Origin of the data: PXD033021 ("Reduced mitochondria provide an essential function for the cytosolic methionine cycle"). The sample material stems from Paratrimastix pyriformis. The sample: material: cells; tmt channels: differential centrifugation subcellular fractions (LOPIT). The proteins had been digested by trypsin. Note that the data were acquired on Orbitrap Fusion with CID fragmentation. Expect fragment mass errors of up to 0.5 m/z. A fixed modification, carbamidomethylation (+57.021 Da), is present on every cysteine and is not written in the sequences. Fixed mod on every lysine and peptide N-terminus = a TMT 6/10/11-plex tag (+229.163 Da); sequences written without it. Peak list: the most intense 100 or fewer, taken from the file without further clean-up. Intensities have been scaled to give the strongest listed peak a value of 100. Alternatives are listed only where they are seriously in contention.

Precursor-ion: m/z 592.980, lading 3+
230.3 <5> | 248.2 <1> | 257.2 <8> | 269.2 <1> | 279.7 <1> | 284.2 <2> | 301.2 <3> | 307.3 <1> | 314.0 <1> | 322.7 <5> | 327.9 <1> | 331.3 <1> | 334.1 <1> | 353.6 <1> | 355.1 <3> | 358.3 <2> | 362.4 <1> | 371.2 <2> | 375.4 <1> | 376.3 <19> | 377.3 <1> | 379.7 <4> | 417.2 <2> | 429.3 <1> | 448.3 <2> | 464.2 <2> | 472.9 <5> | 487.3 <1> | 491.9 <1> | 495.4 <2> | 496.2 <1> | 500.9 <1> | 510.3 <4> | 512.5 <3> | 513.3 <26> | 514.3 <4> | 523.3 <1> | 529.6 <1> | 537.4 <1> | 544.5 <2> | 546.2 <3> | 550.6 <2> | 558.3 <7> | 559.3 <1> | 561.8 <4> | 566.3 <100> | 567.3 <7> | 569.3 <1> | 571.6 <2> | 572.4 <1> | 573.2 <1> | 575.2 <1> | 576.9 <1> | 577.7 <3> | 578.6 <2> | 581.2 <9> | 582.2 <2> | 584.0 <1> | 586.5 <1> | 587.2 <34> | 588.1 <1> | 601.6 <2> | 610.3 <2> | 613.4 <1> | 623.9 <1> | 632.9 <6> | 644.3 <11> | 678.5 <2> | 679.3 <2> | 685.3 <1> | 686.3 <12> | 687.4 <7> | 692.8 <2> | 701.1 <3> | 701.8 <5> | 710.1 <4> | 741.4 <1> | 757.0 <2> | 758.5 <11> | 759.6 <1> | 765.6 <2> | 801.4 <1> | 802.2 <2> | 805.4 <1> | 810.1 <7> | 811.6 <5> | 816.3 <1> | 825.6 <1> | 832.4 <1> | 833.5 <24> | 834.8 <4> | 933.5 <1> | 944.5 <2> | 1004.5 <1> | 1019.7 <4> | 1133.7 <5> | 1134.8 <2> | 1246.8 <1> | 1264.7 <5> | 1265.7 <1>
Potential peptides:
1. QAEQFWNMHK [0.99]
Chemical formula: C75[13C]8H123N19[15N]2O20S
Share of listed intensity explained: 46%
Bonds covered: 7 of 9
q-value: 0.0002
From protein: C2H2-type zinc finger transcription factor (PAPYR_2400, A0ABQ8US40)
Protein positions: 47-56
Precursor neutral mass: 1775.918 Da
Peak identities:
257.2  y2 2+
322.7  y3 2+
376.3  y1
377.3  y1 M+1
379.7  y4 2+
417.2  b5 2+
472.9  y5 2+
510.3  b6 2+
513.3  y2
514.3  y2 M+1
558.3  b3
559.3  b3 M+1
587.2  p-H2O 3+
632.9  b8 2+
644.3  y3
686.3  b4
687.4  b4 M+1
758.5  y4
759.6  y4 M+1
833.5  b5
944.5  y5
1133.7  b7
1134.8  b7 M+1
1264.7  b8
1265.7  b8 M+1